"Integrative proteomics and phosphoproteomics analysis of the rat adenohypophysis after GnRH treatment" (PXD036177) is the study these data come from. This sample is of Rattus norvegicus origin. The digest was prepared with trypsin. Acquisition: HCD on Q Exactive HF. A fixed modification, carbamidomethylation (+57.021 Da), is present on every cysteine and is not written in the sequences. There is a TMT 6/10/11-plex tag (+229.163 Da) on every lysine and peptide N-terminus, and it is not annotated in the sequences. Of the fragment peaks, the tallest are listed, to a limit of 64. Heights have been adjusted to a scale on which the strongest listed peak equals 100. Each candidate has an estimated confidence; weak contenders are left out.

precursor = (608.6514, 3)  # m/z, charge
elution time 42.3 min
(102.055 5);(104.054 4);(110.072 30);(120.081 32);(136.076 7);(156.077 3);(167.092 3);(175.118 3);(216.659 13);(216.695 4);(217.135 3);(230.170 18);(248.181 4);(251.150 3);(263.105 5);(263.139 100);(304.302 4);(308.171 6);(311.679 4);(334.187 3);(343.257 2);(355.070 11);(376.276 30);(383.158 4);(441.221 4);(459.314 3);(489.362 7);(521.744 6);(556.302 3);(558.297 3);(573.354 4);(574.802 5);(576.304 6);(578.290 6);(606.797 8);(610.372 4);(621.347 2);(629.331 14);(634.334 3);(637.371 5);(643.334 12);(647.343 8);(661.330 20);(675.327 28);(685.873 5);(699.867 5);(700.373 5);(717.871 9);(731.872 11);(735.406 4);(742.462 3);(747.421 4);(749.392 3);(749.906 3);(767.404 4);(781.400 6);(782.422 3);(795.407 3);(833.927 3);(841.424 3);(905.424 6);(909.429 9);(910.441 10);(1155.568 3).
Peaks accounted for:
263.14  y2
905.42  b7
521.74  b8++
1155.57  b9
578.29  b9++
606.80  b10++
675.33  b11++
731.87  b12++
781.40  b13++
841.42  b7-CH4SO
251.15  int HL
308.17  int HLG
102.06  immonium E
104.05  immonium M
110.07  immonium H
120.08  immonium F
230.17  tag ion
Interpretation: GPSSEAM[Oxidation]HLGHLVPF [75%] / GP[Oxidation]SSEAMHLGHLVPF [25%]